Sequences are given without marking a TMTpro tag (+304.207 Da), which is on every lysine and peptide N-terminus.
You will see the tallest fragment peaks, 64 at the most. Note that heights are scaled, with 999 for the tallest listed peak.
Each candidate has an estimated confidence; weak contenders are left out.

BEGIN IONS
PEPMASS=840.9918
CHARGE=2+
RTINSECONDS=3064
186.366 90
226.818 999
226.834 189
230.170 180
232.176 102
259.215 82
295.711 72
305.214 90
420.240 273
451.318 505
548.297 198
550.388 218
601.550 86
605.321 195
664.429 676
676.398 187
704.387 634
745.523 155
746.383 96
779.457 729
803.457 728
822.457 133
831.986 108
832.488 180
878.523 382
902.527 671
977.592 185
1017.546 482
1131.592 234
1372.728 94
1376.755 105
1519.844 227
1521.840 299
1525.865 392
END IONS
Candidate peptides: {"DQGVVVN[Deamidated]NVK": "confident, 99%"}
Modified residues: deamidation on N7
Matched intensity: 65%
Backbone bonds with an ion: 9 of 9
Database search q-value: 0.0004
Peak assignments: 305.214 [intact tag], 420.240 [b1], 451.318 [y1], 548.297 [b2], 550.388 [y2], 605.321 [b3], 664.429 [y3], 704.387 [b4], 779.457 [y4], 803.457 [b5], 831.986 [parent-18^2+], 832.488 [parent-18^2+ M+1], 878.523 [y5], 902.527 [b6], 977.592 [y6], 1017.546 [b7], 1131.592 [b8]

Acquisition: The digest was prepared with trypsin. The spectra were recorded on Orbitrap Fusion Lumos.